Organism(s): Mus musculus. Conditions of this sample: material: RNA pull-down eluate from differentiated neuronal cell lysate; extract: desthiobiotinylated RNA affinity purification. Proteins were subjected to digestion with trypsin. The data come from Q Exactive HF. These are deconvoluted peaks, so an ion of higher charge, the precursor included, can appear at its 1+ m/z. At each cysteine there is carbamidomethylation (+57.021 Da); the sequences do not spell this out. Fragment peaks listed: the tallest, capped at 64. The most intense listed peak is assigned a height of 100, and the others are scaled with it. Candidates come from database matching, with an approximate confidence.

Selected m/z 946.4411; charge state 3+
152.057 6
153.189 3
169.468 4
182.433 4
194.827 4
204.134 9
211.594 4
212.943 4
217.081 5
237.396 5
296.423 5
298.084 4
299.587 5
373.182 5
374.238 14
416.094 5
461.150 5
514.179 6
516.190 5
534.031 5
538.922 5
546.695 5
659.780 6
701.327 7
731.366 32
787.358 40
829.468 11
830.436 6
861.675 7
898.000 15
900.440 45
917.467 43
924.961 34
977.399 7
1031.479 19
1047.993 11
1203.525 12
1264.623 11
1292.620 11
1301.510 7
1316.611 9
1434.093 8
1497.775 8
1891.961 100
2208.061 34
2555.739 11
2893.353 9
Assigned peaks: y(2) +GK 204.134; y(4) +GL 374.238; y(7) +NEN 731.366; y(8) +V 830.436; y(9) +S 917.467; b(3) +RTD 373.182; b(7) 787.358; b(8) +L 900.440; b(9) +M 1031.479; b(11) +DG 1203.525; b(12) +L 1316.611; int TDED 461.150
Top candidate: RTDEDAVLMDGLTESDTASVNENGLGK
Chance of being right: 90%
Close rivals: nothing close
Calculated mass: 2836.3033 Da
Precursor error: -0.6 ppm
Matched intensity: 39%
Bond coverage: 11 of 26
Organism: Mus musculus
Measured neutral mass: 2836.301 Da